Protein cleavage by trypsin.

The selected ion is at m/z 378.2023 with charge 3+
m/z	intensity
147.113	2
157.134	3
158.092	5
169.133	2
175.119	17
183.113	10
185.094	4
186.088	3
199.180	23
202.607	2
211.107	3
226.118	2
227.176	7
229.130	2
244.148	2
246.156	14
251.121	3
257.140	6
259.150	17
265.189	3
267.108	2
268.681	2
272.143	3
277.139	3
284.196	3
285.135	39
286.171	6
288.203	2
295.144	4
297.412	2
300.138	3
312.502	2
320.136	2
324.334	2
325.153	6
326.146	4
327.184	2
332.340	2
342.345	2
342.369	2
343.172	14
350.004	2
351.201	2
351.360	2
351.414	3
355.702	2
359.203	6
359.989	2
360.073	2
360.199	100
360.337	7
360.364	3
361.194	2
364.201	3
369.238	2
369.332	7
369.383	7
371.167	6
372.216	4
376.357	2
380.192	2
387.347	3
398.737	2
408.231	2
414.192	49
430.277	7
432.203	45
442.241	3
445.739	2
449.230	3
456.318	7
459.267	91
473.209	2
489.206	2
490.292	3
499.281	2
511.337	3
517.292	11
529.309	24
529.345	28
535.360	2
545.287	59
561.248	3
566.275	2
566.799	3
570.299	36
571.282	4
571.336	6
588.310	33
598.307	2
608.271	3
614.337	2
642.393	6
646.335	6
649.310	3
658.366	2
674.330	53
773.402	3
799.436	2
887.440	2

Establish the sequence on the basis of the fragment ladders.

The 3+ precursor ion, m/z 378.2023, has neutral mass 1131.585 Da.

y ladder (C-terminus first), start = water + proton (19.018):
y1 175.119: +156.101 = R
y2 246.156: +71.037 = A
y3 360.199: +114.043 = N
y4 459.267: +99.068 = V
y5 588.310: +129.043 = E
Remaining mass between the last y ion and MH+: 544.28 = unidentified residues

From a start of one proton (1.007), the b ions read from the N-terminal end:
b2 285.135: +284.128 = a gap, perhaps F + H
b3 432.203: +147.068 = F
b4 545.287: +113.084 = L/I
b5 674.330: +129.043 = E
b6 773.402: +99.072 = V
b7 887.440: +114.038 = N
Mass difference, last b ion to MH+ minus H2O: 227.14 = a gap, perhaps A + R, or L/I + N, or Q + V

Sequence with mass gaps: (284.128 Da)FLEVNAR. L is written for L/I.

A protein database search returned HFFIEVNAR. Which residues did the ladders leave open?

284.128 Da is HF, whose residues add up to 284.127.
The whole peptide comes to 1131.583 Da, against 1131.585 measured.

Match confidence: confident
Ion assignments:
y3: 360.199
y4: 459.267
b4: 545.287
b5: 674.330
b3-H2O: 414.192
b3: 432.203
b2: 285.135
y5-H2O: 570.299
y5: 588.310
y1: 175.119
y2: 246.156
y3-NH3: 343.172
a4: 517.292
a5: 646.335
a2: 257.140
y1-NH3: 158.092
FF internal: 295.144
y5-NH3: 571.282
b6: 773.402
y4-NH3: 442.241
precursor 2+: 566.799
NA internal: 186.088
b7: 887.440
y2-NH3: 229.130
FFI internal: 408.231
y6 2+: 351.201